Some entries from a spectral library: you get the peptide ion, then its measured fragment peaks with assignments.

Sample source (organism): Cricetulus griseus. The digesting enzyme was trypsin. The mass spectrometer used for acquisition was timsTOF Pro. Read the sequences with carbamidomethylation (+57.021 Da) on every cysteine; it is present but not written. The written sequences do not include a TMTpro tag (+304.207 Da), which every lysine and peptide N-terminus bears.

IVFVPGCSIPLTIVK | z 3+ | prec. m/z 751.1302
- 120.082 | 13.1 [Imm-F]
- 155.083 | 17.3
- 169.129 | 3.4
- 175.120 | 13.0
- 183.149 | 24.6
- 187.145 | 11.9
- 197.129 | 3.6
- 202.122 | 2.7
- 211.146 | 7.1
- 219.133 | 4.0
- 227.103 | 8.7
- 229.166 | 3.2
- 251.250 | 56.0
- 255.249 | 56.3
- 257.257 | 57.4
- 259.133 | 4.0
- 259.264 | 60.0
- 261.271 | 64.2
- 265.284 | 69.7
- 288.200 | 3.2
- 305.220 | 2.8
- 313.128 | 3.6
- 315.113 | 7.3 [internal PGC]
- 317.169 | 7.5
- 343.199 | 4.4
- 345.253 | 7.1
- 369.301 | 2.5
- 397.222 | 2.6
- 402.143 | 2.7 [internal PGCS]
- 418.294 | 6.9 [b1]
- 429.240 | 5.9
- 451.317 | 11.4 [y1]
- 459.336 | 4.3
- 487.232 | 4.2
- 497.256 | 6.0
- 514.293 | 2.4
- 517.364 | 7.7 [b2]
- 546.356 | 4.7
- 548.365 | 3.1
- 550.385 | 19.5 [y2]
- 579.384 | 3.6
- 663.464 | 9.9 [y3]
- 664.432 | 39.7 [b3]
- 694.397 | 3.2
- 735.514 | 2.9
- 761.481 | 5.9
- 763.501 | 75.5 [b4]
- 766.518 | 2.8
- 771.463 | 12.1
- 820.448 | 2.7
- 864.507 | 4.2
- 874.556 | 2.8
- 877.607 | 4.5 [y5]
- 884.553 | 6.0
- 974.656 | 25.2 [y6]
- 983.625 | 4.8
- 1146.631 | 5.6 [b8-H2O]
- 1277.722 | 2.8 [b9]
- 1345.818 | 2.6
- 1431.767 | 2.5
- 1500.927 | 100.0
- 2077.195 | 3.6
- 2228.735 | 2.7
- 2255.261 | 2.8
Probability: 0.99

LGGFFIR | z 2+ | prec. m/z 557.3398
- 120.081 | 100.0 [Imm-F]
- 159.103 | 6.3
- 161.122 | 3.8
- 171.114 | 5.9
- 176.102 | 3.6
- 178.103 | 5.8
- 185.140 | 2.0
- 205.106 | 3.9
- 229.168 | 7.2
- 231.115 | 6.2
- 234.160 | 2.3
- 237.121 | 5.6
- 246.140 | 3.4
- 253.098 | 4.0
- 253.244 | 28.9
- 255.248 | 41.1
- 259.258 | 42.8
- 261.269 | 43.7
- 262.119 | 2.2
- 263.183 | 58.1
- 265.284 | 50.4
- 287.152 | 7.6
- 305.215 | 2.1
- 311.210 | 4.9
- 315.184 | 11.3
- 345.151 | 6.3
- 349.210 | 8.3
- 353.238 | 7.9
- 377.212 | 2.6
- 381.207 | 2.5
- 418.291 | 5.7 [b1]
- 440.282 | 1.2
- 455.268 | 1.2
- 465.277 | 2.3
- 475.327 | 2.1 [b2]
- 490.278 | 2.5
- 495.292 | 1.1
- 524.297 | 1.5
- 532.339 | 2.7 [b3]
- 544.339 | 1.4
- 562.352 | 2.1
- 590.334 | 1.2
- 640.358 | 2.7
- 647.444 | 1.5
- 651.414 | 3.7 [a4]
- 668.351 | 1.4
- 671.373 | 1.5
- 675.444 | 5.3
- 679.394 | 6.8 [b4]
- 681.418 | 2.0
- 696.374 | 1.4 [y6]
- 746.472 | 2.6
- 751.417 | 1.3
- 803.491 | 1.2
- 826.472 | 2.4 [b5]
- 863.481 | 1.4
- 884.501 | 1.3
- 935.516 | 5.2
- 940.532 | 2.7
- 952.531 | 4.6
- 953.538 | 14.6
- 955.555 | 1.5
- 956.550 | 4.4
- 958.551 | 8.7
Probability: 0.90

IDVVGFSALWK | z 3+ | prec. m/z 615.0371
- 103.055 | 5.2
- 110.071 | 4.0
- 115.060 | 2.8
- 120.082 | 90.7 [Imm-F]
- 136.077 | 2.7
- 143.100 | 2.4
- 158.096 | 2.2
- 159.092 | 29.4 [Imm-W]
- 172.086 | 1.5
- 174.150 | 2.0
- 177.103 | 9.0
- 217.099 | 1.7
- 230.173 | 5.1
- 233.128 | 2.6
- 251.250 | 79.5
- 255.151 | 65.8
- 257.256 | 95.9
- 259.169 | 100.0
- 263.270 | 87.0
- 265.284 | 82.3
- 274.118 | 5.5
- 279.129 | 2.2
- 281.192 | 2.9
- 283.128 | 5.8
- 287.154 | 4.6
- 309.192 | 2.5
- 313.237 | 2.9
- 337.176 | 1.8
- 339.121 | 5.2
- 341.203 | 2.8
- 345.282 | 2.3
- 373.192 | 1.5
- 418.298 | 4.1 [b1]
- 433.271 | 2.3
- 451.319 | 24.9 [y1]
- 515.333 | 1.8
- 532.338 | 4.7
- 533.325 | 38.9 [b2]
- 553.301 | 1.6
- 600.408 | 2.3
- 603.406 | 2.8
- 604.395 | 7.7 [a3]
- 609.420 | 3.4
- 618.413 | 4.5
- 620.374 | 2.2 [y2-NH3]
- 631.398 | 4.6
- 632.391 | 65.7 [b3]
- 637.397 | 36.6 [y2]
- 703.459 | 3.1
- 717.463 | 1.6
- 731.460 | 35.5 [b4]
- 750.482 | 5.0 [y3]
- 779.598 | 3.3
- 788.483 | 47.3 [b5]
- 809.502 | 1.5
- 821.506 | 1.9
- 828.554 | 2.1
- 907.552 | 2.1 [a6]
- 935.553 | 3.5 [b6]
- 994.579 | 1.6
- 1004.577 | 3.2 [b7-H2O]
- 1022.595 | 3.6
- 1093.618 | 2.4 [b8]
- 1210.706 | 1.5
Probability: 0.99